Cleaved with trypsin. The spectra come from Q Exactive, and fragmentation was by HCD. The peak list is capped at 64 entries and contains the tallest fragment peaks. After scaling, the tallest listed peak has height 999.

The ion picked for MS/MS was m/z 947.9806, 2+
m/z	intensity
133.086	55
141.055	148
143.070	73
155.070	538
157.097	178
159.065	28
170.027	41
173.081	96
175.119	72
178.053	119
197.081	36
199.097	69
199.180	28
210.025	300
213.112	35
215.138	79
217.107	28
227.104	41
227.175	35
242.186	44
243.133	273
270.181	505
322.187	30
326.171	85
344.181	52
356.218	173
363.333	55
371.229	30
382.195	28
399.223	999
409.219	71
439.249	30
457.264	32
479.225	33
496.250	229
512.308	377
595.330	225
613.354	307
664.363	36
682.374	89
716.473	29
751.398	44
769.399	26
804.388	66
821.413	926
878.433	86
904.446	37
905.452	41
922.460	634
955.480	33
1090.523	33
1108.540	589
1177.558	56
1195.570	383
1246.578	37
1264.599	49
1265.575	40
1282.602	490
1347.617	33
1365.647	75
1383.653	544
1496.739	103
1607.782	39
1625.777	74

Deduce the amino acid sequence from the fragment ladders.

The precursor ion at m/z 947.9806 carries charge 2+, so its neutral mass is 1893.947 Da.

With water plus a proton (19.018) as the starting point, the y ladder from the C-terminus reads:
y1 175.119: +156.101 = R
y2 322.187: +147.068 = F
y3 409.219: +87.032 = S
y4 496.250: +87.031 = S
y 821.413: +325.163 = residues not identified by this step
y 922.460: +101.047 = T
y 1108.540: +186.080 = W
y 1195.570: +87.030 = S
y 1282.602: +87.032 = S
y 1383.653: +101.051 = T
y 1496.739: +113.086 = L/I
y 1625.777: +129.038 = E
What is left from the last y ion to MH+: 269.18 = maybe L/I + R; order not shown

From a start of one proton (1.007), the b ions read from the N-terminal end:
b 157.097: +156.090 = maybe R, or G + V; order not shown
b 270.181: +113.084 = L/I
b 399.223: +129.042 = E
b 512.308: +113.085 = L/I
b 613.354: +101.046 = T

Putting the steps together: [gap 156.090]LELTSSWT[gap 325.163]SSFR. This is not a full sequence. Leu and Ile weigh the same, so both are written L.

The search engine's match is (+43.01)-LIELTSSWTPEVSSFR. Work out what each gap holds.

The gap of 156.090 is (+43.01)-L, calculated 156.090.
The gap of 325.163 is PEV, calculated 325.164.
Its calculated mass is 1893.947 Da, and the precursor gives 1893.947.

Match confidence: 90%
Annotation: 175.12 [y1]; 322.19 [y2]; 409.22 [y3]; 496.25 [y4]; 821.41 [y7]; 922.46 [y8]; 1108.54 [y9]; 1195.57 [y10]; 1282.60 [y11]; 1383.65 [y12]; 1496.74 [y13]; 1625.78 [y14]; 157.10 [b1]; 270.18 [b2]; 399.22 [b3]; 512.31 [b4]; 613.35 [b5]; 479.23 [y4-NH3]; 804.39 [y7-NH3]; 904.45 [y8-H2O]; 1090.52 [y9-H2O]; 1177.56 [y10-H2O]; 1264.60 [y11-H2O]; 1265.58 [y11-NH3]; 1365.65 [y12-H2O]; 682.37 [b6-H2O]; 955.48 [b8-H2O]; 242.19 [a2]; 371.23 [a3]; 215.14 [int(LT)]; 227.10 [int(PE)]; 243.13 [int(IE)]; 326.17 [int(PEV)]; 344.18 [int(ELT)]; 356.22 [int(IEL)]; 457.26 [int(IELT)]; 905.45 [y8-H2O isotope]